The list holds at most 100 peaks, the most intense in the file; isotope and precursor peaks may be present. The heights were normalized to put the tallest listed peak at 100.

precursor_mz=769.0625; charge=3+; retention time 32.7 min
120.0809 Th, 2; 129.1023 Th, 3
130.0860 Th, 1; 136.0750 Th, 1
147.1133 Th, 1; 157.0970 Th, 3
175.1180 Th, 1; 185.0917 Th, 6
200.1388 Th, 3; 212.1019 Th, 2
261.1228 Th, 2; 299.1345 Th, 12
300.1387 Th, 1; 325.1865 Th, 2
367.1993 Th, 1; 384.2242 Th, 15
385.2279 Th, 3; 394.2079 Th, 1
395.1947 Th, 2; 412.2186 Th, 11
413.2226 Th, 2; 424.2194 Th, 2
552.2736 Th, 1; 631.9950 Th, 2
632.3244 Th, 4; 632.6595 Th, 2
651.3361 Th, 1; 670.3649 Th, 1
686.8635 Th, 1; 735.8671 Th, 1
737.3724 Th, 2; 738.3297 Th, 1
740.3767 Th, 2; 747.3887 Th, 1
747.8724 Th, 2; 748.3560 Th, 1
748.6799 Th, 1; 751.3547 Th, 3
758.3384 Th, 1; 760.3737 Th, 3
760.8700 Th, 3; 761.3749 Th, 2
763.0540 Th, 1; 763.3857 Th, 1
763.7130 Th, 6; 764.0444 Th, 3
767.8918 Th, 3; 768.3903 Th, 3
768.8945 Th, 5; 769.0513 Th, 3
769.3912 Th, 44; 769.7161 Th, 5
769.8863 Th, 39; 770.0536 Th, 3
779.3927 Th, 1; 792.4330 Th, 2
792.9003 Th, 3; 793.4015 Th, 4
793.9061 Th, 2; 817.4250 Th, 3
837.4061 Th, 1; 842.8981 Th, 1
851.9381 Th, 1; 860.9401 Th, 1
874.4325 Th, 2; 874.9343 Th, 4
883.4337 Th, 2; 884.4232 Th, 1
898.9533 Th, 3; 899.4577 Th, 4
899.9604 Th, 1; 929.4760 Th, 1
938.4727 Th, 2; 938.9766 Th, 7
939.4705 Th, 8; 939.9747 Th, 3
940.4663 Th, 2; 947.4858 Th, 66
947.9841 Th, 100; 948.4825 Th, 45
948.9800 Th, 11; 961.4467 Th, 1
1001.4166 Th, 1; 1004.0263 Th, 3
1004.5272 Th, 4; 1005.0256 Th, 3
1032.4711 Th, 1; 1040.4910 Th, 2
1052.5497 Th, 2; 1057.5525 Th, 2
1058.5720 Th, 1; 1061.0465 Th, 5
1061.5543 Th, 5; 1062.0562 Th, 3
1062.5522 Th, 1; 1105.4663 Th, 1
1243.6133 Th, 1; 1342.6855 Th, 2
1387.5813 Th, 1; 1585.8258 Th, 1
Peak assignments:
129.1023,y1-H2O
130.0860,y1-NH3
136.0750,Y immonium
147.1133,y1
157.0970,a2
185.0917,b2
299.1345,b3
300.1387,b3 iso1
325.1865,int. PNI
384.2242,a4
385.2279,a4 iso1
394.2079,b4-H2O
395.1947,b4-NH3
412.2186,b4
413.2226,b4 iso1
424.2194,y3
552.2736,y4
763.0540,precursor-H2O+++
763.3857,precursor-H2O+++ iso1
817.4250,y13++
837.4061,y7
898.9533,y14++
899.4577,y14++ iso1
899.9604,y14++ iso2
938.4727,y15-H2O++
938.9766,y15-NH3++
939.4705,y15-NH3++ iso1
939.9747,y15-NH3++ iso2
947.4858,y15++
947.9841,y15++ iso1
948.4825,y15++ iso2
948.9800,y15++ iso3
1004.0263,y16++
1004.5272,y16++ iso1
1005.0256,y16++ iso2
1061.0465,y17++
1061.5543,y17++ iso1
1062.0562,y17++ iso2
1062.5522,y17++ iso3
Interpretation: SPNIPYVYIRHQGEVQNYK
Chance of being right: 0.99
Elemental formula: C105H157N29O30 | Theoretical neutral mass: 2304.1651 Da | Error: +0.2 ppm | Matched intensity: 64% | Backbone bonds with an ion: 9 of 18 | Observed mass: 2304.166 Da | Residues the ladder does not order: S1-P2, V7-Q12, G13-V15, N17-Y18

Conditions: Sample details: run type: standard. The data were collected using HCD fragmentation. Material: synthetic peptides.